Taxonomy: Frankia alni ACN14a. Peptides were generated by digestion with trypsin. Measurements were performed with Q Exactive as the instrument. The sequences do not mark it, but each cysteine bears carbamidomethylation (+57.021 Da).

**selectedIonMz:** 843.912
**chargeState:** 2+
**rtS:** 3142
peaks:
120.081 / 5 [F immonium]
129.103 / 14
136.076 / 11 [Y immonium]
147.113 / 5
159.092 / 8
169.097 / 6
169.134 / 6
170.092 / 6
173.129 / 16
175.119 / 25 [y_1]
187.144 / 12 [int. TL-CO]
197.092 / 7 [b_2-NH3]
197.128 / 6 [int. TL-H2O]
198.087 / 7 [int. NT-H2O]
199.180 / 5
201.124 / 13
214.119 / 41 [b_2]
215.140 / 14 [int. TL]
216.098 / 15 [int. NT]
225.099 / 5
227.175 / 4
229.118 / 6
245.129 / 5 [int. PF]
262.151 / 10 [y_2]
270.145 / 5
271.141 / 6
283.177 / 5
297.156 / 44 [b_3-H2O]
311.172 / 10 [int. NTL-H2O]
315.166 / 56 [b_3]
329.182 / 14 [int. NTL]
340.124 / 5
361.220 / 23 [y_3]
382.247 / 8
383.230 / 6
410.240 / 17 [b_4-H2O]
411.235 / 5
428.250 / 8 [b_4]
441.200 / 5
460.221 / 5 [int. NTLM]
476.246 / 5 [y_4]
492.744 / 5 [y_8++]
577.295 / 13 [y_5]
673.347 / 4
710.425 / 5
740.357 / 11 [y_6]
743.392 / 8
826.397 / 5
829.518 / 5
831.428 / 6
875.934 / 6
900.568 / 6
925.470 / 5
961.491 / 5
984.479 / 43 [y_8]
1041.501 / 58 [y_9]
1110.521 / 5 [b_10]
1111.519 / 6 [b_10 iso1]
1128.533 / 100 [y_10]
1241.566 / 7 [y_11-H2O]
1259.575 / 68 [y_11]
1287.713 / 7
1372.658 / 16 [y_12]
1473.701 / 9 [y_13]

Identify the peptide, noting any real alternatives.
VNTLMSGPFYTDVSR
Assignment confidence: almost certain

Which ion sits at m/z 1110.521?
Assignment for m/z 1110.521: b_10, i.e. the first 10 residues (VNTLMSGPFY), charge 1+.

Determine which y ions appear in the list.
y1, y2, y3, y4, y5, y6, y8, y9, y10, y11, y12 and y13.

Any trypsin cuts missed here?
No missed cleavages.

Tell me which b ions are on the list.
b2, b3, b4 and b10.